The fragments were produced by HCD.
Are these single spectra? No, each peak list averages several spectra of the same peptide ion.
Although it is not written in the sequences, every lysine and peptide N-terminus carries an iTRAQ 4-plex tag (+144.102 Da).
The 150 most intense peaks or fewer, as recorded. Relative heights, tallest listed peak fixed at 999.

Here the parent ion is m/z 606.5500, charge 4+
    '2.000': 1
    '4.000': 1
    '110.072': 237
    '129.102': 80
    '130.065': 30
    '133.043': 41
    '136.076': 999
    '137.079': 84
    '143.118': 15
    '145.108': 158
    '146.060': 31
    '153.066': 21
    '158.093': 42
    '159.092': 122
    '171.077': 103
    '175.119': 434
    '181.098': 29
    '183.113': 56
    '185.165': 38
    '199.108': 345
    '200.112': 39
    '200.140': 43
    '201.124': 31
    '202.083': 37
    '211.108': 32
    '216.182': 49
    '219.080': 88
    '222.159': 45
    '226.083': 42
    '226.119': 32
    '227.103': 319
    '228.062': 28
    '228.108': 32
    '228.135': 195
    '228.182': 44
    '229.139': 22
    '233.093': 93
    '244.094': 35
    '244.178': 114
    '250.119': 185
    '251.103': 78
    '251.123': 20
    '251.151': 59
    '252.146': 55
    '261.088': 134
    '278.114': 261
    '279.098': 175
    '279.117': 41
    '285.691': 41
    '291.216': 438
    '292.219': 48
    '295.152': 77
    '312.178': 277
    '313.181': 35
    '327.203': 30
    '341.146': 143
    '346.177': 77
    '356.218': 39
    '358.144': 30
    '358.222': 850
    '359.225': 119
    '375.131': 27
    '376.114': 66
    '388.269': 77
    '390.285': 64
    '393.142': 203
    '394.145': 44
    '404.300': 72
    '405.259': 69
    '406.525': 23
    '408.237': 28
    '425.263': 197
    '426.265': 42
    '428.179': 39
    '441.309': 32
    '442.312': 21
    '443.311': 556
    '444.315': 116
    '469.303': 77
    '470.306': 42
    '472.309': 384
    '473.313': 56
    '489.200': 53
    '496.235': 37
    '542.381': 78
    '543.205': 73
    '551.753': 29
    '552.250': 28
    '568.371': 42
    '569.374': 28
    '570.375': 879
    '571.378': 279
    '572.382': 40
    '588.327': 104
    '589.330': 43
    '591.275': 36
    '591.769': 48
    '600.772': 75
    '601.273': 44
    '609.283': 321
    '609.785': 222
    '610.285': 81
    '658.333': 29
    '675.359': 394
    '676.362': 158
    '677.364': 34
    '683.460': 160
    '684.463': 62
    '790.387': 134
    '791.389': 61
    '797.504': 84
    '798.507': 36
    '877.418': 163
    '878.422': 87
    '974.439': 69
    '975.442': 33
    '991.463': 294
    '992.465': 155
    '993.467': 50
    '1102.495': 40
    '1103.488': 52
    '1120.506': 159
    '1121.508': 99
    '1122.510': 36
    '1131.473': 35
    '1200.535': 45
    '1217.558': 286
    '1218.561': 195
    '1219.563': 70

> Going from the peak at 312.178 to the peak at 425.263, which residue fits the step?
The gap equals 113.085 and corresponds to leucine or isoleucine (L/I), which has a residue mass of 113.084.

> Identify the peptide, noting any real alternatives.
VNIVINYDMPENSDSYLHR (99%)

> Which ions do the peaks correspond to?
110.072 = immonium H, 136.076 = immonium Y, 137.079 = immonium Y isotope, 145.108 = intact tag, 158.093 = y1-NH3, 175.119 = y1, 199.108 = PE-CO internal, 200.112 = PE-CO internal isotope, 200.140 = NI-CO internal, 202.083 = NS internal, 216.182 = a1, 226.083 = EN-H2O internal, 227.103 = PE internal, 228.108 = PE internal isotope, 228.135 = NI internal, 229.139 = NI internal isotope, 233.093 = SY-H2O internal, 244.094 = EN internal, 244.178 = b1, 250.119 = NY-CO internal, 251.103 = SY internal, 251.123 = NY-CO internal isotope, 251.151 = LH internal, 278.114 = NY internal, 279.098 = YD internal, 279.117 = NY internal isotope, 295.152 = y2-NH3, 312.178 = y2, 313.181 = y2 isotope, 327.203 = NIV internal, 341.146 = PEN internal, 358.144 = MPE internal, 358.222 = b2, 359.225 = b2 isotope, 393.142 = NYD internal, 394.145 = NYD internal isotope, 406.525 = y10+++, 408.237 = y3-NH3, 425.263 = y3, 426.265 = y3 isotope, 428.179 = PENS internal, 443.311 = a3, 444.315 = a3 isotope, 496.235 = y8++, 542.381 = a4, 543.205 = PENSD internal, 551.753 = y9-H2O++, 552.250 = y9-H2O++ isotope, 570.375 = b4, 571.378 = b4 isotope, 572.382 = b4 2nd isotope, 588.327 = y4, 589.330 = y4 isotope, 600.772 = y10-NH3++, 601.273 = y10-NH3++ isotope, 609.283 = y10++, 609.785 = y10++ isotope, 610.285 = y10++ 2nd isotope, 658.333 = y5-NH3, 675.359 = y5, 676.362 = y5 isotope, 677.364 = y5 2nd isotope, 683.460 = b5, 684.463 = b5 isotope, 790.387 = y6, 791.389 = y6 isotope, 797.504 = b6, 798.507 = b6 isotope, 877.418 = y7, 878.422 = y7 isotope, 974.439 = y8-NH3, 975.442 = y8-NH3 isotope, 991.463 = y8, 992.465 = y8 isotope, 993.467 = y8 2nd isotope, 1102.495 = y9-H2O, 1103.488 = y9-NH3, 1120.506 = y9, 1121.508 = y9 isotope, 1122.510 = y9 2nd isotope, 1200.535 = y10-NH3, 1217.558 = y10, 1218.561 = y10 isotope, 1219.563 = y10 2nd isotope

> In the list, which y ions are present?
y1, y2, y3, y4, y5, y6, y7, y8, y9 and y10.

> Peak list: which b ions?
b1, b2, b4, b5 and b6.

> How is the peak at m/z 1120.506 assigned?
Assignment for m/z 1120.506: y9, i.e. the last 9 residues (ENSDSYLHR), charge 1+.